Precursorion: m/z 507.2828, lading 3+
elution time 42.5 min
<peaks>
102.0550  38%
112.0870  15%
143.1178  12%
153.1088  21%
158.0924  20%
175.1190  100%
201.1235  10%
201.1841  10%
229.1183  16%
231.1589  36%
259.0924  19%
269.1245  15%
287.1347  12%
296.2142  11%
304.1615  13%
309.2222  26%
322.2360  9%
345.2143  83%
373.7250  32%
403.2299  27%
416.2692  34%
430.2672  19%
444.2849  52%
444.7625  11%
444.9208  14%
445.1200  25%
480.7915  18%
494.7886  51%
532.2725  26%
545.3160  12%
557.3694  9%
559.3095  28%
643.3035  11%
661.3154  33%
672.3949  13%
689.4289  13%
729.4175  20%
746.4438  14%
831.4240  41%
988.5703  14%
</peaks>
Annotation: y1 at 175.12, y2 at 304.16, y3 at 403.23, y4 at 532.27, y5 at 661.32, y7 at 831.42, b1++ at 231.16, b3 at 689.43, b3++ at 345.21, b4 at 746.44, b4++ at 373.73, b5++ at 430.27, b6 at 988.57, b6++ at 494.79, b7++ at 559.31, y1-NH3 at 158.09, y2-NH3 at 287.13, y5-H2O at 643.30, b2-NH3 at 557.37, b3-NH3 at 672.39, b4-NH3 at 729.42, LD-CO internal at 201.12, LD internal at 229.12, EE internal at 259.09, Imm-E at 102.06, Imm-R-NH3 at 112.09
Peptide matches: {"[iTRAQ8plex]-RLDGIEEVER": 0.99}
Formula: C57[13C]7H110N19[15N]O22 | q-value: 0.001 | Measured neutral mass: 1518.827 Da

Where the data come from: The sample was prepared from Rattus rattus. Sample conditions: material: INS-1E insulinoma cells; strain: INS-1E. Enzyme used for proteolysis: trypsin. MS instrument: LTQ Orbitrap Velos | fragmentation: HCD.